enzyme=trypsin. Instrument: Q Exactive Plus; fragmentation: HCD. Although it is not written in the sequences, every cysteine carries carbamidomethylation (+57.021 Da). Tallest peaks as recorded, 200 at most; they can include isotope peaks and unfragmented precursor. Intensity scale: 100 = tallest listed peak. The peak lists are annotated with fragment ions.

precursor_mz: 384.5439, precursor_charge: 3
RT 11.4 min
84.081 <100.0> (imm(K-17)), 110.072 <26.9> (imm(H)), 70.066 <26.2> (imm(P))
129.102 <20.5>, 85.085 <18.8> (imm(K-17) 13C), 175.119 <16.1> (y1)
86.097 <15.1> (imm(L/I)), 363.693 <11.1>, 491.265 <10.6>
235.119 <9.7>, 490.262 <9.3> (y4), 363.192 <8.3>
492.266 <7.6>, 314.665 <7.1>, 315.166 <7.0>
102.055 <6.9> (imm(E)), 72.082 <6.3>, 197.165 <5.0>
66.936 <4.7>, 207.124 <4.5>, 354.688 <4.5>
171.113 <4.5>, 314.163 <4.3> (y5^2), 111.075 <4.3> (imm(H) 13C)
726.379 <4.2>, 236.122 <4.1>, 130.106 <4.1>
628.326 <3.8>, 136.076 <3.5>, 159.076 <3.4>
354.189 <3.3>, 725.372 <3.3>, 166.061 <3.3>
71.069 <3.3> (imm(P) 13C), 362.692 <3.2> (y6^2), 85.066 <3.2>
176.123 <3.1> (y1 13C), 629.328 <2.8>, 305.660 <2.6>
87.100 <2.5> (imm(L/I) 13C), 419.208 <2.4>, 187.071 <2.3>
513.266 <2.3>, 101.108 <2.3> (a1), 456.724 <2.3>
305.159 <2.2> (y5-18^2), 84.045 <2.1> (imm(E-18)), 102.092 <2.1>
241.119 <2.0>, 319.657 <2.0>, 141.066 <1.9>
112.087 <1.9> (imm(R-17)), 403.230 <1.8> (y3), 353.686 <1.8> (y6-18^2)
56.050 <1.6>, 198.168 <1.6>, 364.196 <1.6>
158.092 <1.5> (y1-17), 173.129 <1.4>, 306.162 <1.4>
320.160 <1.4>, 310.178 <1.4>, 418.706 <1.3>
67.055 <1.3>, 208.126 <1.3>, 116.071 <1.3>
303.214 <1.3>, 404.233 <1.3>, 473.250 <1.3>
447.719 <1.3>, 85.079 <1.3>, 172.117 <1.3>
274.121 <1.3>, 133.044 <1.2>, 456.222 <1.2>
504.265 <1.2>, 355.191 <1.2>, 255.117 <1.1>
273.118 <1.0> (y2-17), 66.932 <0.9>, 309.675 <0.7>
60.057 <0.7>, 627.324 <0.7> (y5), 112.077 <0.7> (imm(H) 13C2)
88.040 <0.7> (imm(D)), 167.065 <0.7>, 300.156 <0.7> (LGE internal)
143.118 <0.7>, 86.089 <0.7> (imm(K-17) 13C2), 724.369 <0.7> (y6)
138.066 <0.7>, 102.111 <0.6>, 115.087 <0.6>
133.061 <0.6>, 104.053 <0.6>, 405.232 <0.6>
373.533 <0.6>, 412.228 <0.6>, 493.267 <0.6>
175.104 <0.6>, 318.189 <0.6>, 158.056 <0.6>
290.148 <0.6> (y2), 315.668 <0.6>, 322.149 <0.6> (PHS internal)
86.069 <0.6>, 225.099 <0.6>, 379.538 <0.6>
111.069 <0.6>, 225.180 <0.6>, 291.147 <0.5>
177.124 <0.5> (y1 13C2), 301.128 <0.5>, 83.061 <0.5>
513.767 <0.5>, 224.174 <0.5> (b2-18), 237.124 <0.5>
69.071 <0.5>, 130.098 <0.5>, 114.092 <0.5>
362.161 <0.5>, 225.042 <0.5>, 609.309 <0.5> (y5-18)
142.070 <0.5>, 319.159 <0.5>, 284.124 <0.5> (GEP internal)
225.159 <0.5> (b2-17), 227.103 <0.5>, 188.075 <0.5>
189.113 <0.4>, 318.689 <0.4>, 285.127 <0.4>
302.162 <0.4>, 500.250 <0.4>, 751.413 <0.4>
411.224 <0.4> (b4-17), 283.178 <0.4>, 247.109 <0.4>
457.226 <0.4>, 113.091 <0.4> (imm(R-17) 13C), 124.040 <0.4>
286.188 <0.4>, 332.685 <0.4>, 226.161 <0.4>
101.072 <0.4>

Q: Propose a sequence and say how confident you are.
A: KLGEPHSIDR
How sure: 0.99
Next best: nothing close

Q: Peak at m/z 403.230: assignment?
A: m/z 403.230 represents y3, namely the last 3 residues (IDR), charge 1+.